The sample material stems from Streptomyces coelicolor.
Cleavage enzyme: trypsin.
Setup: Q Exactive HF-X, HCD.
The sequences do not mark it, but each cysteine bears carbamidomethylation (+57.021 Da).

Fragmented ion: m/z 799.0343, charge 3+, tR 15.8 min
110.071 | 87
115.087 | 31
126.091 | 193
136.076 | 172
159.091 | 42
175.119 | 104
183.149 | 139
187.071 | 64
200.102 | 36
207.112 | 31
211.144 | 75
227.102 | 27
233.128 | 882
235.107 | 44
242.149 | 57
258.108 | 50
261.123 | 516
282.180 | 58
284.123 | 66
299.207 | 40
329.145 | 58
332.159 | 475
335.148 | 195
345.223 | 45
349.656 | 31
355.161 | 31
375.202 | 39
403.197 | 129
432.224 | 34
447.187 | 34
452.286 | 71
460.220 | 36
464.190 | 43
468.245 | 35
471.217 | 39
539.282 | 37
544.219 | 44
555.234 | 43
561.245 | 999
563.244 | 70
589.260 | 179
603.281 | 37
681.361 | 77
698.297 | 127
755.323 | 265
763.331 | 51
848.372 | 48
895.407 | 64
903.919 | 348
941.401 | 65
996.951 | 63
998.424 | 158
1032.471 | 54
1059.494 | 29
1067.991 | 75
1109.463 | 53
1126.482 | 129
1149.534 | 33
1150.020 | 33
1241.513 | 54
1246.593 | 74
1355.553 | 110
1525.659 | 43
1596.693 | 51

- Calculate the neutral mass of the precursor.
  Evaluating 3 × (m/z − 1.00728) gives 2394.081 Da.

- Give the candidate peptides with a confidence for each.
  PYAAGEPIAK(+42.01)NDQGWGHPECR - firm

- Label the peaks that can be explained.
  561.25 [y4] | 233.13 [a2] | 261.12 [b2] | 332.16 [b3] | 903.92 [y15^2+] | 755.32 [y6] | 335.15 [y2] | 126.09 [imm(K(ac)-17)] | 589.26 [b6] | 136.08 [imm(Y)] | 998.42 [y8] | 183.15 [int PI-28] | 403.20 [b4] | 1126.48 [y9] | 698.30 [y5] | 1355.55 [y11] | 175.12 [y1] | 110.07 [imm(H)] | 211.14 [int PI] | 1067.99 [y19^2+] | 452.29 [int PIAK(+42.01)] | 284.12 [int GEP] | 941.40 [y7] | 187.07 [int GE] | 895.41 [y15-17^2+] | 996.95 [y17^2+] | 282.18 [int PIA] | 329.15 [int AAGE] | 242.15 [int AK(+42.01)] | 1032.47 [y18^2+] | 1241.51 [y10] | 1109.46 [y9-17] | 1596.69 [y13] | 763.33 [y12^2+] | 258.11 [int AGE] | 235.11 [int YA] | 544.22 [y4-17] | 464.19 [y3] | 1525.66 [y12] | 555.23 [y9-17^2+] | 159.09 [imm(W)] | 471.22 [int AK(+42.01)ND] | 375.20 [a4] | 460.22 [b5] | 200.10 [int AAG] | 432.22 [a5] | 207.11 [int YA-28] | 355.16 [int AGEP] | 349.66 [y5^2+] | 227.10 [int EP]

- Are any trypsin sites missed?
  None.

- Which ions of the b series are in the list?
  b2, b3, b4, b5 and b6.